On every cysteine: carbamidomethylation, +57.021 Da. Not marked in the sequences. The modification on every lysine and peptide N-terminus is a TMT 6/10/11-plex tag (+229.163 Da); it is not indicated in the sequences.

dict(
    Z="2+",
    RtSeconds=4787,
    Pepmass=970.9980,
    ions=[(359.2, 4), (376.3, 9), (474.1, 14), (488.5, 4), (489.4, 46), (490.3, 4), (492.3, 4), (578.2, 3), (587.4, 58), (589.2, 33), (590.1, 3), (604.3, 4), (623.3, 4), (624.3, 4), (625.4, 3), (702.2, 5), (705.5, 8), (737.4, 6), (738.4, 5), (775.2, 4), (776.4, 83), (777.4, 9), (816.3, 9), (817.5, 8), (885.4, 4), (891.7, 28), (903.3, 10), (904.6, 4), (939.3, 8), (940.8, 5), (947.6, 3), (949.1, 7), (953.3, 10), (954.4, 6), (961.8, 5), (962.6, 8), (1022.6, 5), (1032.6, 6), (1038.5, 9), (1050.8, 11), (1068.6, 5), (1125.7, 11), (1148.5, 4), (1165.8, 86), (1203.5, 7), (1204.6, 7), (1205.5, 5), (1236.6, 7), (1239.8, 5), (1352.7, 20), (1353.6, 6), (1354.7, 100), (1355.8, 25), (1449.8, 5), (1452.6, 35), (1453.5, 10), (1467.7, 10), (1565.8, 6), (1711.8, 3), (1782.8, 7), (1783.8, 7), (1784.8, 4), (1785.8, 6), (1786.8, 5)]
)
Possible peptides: {"EDDLNSFN[Deamidated]ATDLK": "99%"}
Formula: C78[13C]8H135N17[15N]2O31
Calculated mass: 1939.9780 Da
Mass error: +1.8 ppm
Matched intensity: 65%
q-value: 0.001
Organism: Homo sapiens
Neutral mass: 1939.981 Da
Identified fragments:
mz,ion
376.3,y1
474.1,b2
489.4,y2
490.3,y2+i
587.4,y3-NH3
589.2,b3
590.1,b3+i
604.3,y3
702.2,b4
705.5,y4
776.4,y5
777.4,y5+i
816.3,b5
885.4,b6-H2O
891.7,y6
903.3,b6
1032.6,b7-H2O
1038.5,y7
1050.8,b7
1125.7,y8
1148.5,b8-NH3
1165.8,b8
1236.6,b9
1239.8,y9
1352.7,y10
1353.6,y10+i
1449.8,y11-H2O
1452.6,b11
1453.5,b11+i
1467.7,y11

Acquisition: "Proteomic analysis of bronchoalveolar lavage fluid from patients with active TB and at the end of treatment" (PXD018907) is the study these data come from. The origin of the sample is Homo sapiens. Exploratory study of the host proteome in bronchoalveolar lavage fluid supernatant from tuberculosis patients, comparing active pretreatment TB cases with clinically cured patients at the end of standard 6-month therapy (one of whom later relapsed). All ten patient samples were multiplexed in a single TMT 10-plex set and fractionated into 10 fractions before LC-MS. Conditions of this sample: material: bronchoalveolar lavage fluid supernatant; mixed groups: active TB pretreatment and end of treatment in one TMT set; extract: albumin and IgG depleted, C18 StageTip fractionated peptides; fraction: fraction 2. Protease: trypsin. How were the spectra acquired? On Orbitrap Fusion Lumos, using CID. Low-resolution MS/MS; allow 0.5 m/z on fragment masses.